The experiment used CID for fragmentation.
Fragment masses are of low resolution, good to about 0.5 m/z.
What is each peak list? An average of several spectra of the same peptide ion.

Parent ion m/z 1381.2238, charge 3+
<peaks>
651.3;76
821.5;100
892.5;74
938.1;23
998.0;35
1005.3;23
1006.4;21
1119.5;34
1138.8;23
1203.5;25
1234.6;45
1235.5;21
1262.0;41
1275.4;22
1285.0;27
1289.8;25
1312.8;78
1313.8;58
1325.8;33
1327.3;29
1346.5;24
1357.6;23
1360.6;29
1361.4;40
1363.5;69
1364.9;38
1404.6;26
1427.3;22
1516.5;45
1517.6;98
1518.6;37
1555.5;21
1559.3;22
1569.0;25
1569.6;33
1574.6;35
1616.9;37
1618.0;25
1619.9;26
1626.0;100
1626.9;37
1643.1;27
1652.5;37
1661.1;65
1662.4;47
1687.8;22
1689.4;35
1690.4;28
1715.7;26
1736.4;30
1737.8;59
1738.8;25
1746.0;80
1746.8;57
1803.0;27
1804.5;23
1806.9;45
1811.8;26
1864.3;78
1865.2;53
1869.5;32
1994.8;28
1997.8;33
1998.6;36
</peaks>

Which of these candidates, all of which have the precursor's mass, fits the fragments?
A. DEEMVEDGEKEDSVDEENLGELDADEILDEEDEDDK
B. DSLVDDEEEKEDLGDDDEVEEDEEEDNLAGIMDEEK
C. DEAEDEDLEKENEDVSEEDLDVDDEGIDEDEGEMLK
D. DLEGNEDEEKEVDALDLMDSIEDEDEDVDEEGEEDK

The answer is DSLVDDEEEKEDLGDDDEVEEDEEEDNLAGIMDEEK, option B. Count the b and y ions that match: 4 for A, 33 for B, 7 for C and 7 for D.

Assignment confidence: 0.99
Assigned peaks: y5 651.3 | y7 821.5 | y8 892.5 | y17 2+ 998.0 | y9 1005.3 | y10 1119.5 | b20 2+ 1138.8 | b21 2+ 1203.5 | y11 1234.6 | y11 M+1 1235.5 | y22 2+ 1285.0 | y23 2+ 1312.8 | b23 2+ 1325.8 | y12-NH3 1346.5 | y24-H2O 2+ 1360.6 | y12 1363.5 | b12 1404.6 | y25 2+ 1427.3 | b13 1517.6 | b13 M+1 1518.6 | y27 2+ 1555.5 | b27 2+ 1569.0 | b14 1574.6 | b28 2+ 1626.0 | b29 2+ 1661.1 | b31 2+ 1746.0 | b32-H2O 2+ 1803.0 | y31 2+ 1806.9 | b32 2+ 1811.8 | y32 2+ 1864.3 | b33 2+ 1869.5 | y17 1994.8